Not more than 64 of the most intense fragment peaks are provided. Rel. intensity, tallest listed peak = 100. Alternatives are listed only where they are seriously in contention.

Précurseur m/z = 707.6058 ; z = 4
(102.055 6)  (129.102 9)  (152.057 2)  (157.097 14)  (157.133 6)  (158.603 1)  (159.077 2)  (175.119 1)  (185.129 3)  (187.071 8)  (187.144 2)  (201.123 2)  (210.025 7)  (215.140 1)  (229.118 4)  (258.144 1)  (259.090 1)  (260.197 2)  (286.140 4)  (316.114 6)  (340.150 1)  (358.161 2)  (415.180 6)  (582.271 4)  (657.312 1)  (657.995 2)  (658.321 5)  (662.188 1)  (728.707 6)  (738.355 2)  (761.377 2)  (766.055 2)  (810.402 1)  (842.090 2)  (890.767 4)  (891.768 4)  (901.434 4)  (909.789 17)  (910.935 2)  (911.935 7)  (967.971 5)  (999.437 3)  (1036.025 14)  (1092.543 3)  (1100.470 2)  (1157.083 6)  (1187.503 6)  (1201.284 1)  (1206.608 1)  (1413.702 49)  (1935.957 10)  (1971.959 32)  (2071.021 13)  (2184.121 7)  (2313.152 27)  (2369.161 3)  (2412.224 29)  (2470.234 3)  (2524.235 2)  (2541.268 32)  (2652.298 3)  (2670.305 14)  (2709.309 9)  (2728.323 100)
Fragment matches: y1 (175.119), y4 (582.271), y6 (738.355), y8 (999.437), y9 (1100.470), y10 (1187.503), y11 2+ (658.321), y15 2+ (901.434), y17 (1971.959), y17 3+ (657.995), y18 (2071.021), y18 2+ (1036.025), y19 (2184.121), y19 2+ (1092.543), y19 3+ (728.707), y20 (2313.152), y20 2+ (1157.083), y21 (2412.224), y21 2+ (1206.608), y22 (2541.268), y23 (2670.305), y23 3+ (890.767), y24 3+ (909.789), b2 (157.097), b3 (286.140), b4 (415.180), b24 (2652.298), y22-NH3 (2524.235), y24-H2O (2709.309), a2 (129.102), a3 (258.144), precursor 2+ (1413.702), int TG (159.077), int GE (187.071), int EV-CO (201.123), int EV (229.118), int EE (259.090), int GEE (316.114), int EEV-H2O (340.150), int EEV (358.161), immonium E (102.055)
Peptide call: VGEEVEIVGIKETQKSTC[+57.0215]TGVEMFR via the M+1 peak
Confidence: 0.90
Modifications: carbamidomethylation on C18; Theoretical neutral mass: 2825.3939 Da; Residues the ladder does not order: G9-I10, K11-Q14, C18-T19, G20-V21, E22-F24

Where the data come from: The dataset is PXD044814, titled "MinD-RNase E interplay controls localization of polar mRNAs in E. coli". The analysed material came from Escherichia coli. Recorded for this sample: strain: chi1488 (minicell-producing); material: minicells (cell poles); extract: anti-GFP pull-down of MS2-GFP-bound RNA, on-bead tryptic digest. The peptides come from proteins digested with trypsin. Mass spectrometer: Q Exactive Plus. Note that fragments of known charge are reported as if singly charged.